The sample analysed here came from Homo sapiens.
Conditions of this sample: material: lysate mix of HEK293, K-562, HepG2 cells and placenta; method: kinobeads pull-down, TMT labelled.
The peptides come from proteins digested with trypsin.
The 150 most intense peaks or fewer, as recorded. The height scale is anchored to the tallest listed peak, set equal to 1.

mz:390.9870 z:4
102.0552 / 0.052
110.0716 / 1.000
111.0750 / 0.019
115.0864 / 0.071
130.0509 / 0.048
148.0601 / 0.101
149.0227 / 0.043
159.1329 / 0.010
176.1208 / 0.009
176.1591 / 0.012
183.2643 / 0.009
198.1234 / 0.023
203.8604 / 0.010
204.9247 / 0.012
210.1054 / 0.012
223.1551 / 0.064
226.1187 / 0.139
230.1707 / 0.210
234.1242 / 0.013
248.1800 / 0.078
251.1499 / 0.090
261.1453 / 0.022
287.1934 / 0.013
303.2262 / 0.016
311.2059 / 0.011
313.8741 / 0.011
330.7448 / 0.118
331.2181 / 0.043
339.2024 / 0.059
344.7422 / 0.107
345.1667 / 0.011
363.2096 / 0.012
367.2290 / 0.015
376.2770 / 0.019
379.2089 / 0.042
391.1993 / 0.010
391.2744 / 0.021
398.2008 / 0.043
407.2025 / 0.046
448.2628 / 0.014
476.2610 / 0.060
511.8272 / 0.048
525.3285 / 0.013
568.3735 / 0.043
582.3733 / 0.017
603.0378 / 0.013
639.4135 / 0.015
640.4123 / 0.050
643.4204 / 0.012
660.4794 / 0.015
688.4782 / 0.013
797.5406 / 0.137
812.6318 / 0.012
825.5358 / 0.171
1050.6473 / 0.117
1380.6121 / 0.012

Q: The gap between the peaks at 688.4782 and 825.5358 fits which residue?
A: Spacing 137.0576 -> histidine (H), residue mass 137.0589.

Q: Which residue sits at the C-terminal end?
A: E, that is, glutamate.

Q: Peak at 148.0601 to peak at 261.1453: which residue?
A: A residue mass of 113.0841, that of leucine or isoleucine (L/I), matches the observed gap of 113.0852.

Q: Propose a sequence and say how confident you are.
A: (+229.16)-TK(+229.16)HPQLHIE (confidence 99%)

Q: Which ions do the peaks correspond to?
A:
| m/z | ion |
|---|---|
| 148.06 | y1 |
| 261.15 | y2 |
| 398.20 | y3 |
| 331.22 | b1 |
| 688.48 | b2 |
| 344.74 | b2++ |
| 825.54 | b3 |
| 1050.65 | b5 |
| 582.37 | b6++ |
| 130.05 | y1-H2O |
| 303.23 | a1 |
| 660.48 | a2 |
| 797.54 | a3 |
| 198.12 | internal-PQ-CO |
| 223.16 | internal-LH-CO |
| 226.12 | internal-PQ |
| 251.15 | internal-LH |
| 339.20 | internal-PQL |
| 379.21 | internal-QLH |
| 476.26 | internal-HPQL |
| 102.06 | imm(E) |
| 110.07 | imm(H) |
| 230.17 | intact tag |
| 111.08 | imm(H) 13C |

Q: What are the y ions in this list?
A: y1, y2 and y3.

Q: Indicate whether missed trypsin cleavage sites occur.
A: The peptide has 1, after K2.

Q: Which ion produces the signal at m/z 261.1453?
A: m/z 261.1453 corresponds to y2, i.e. the last 2 residues (IE), charge 1+.

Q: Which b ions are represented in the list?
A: b1, b2, b3, b5 and b6.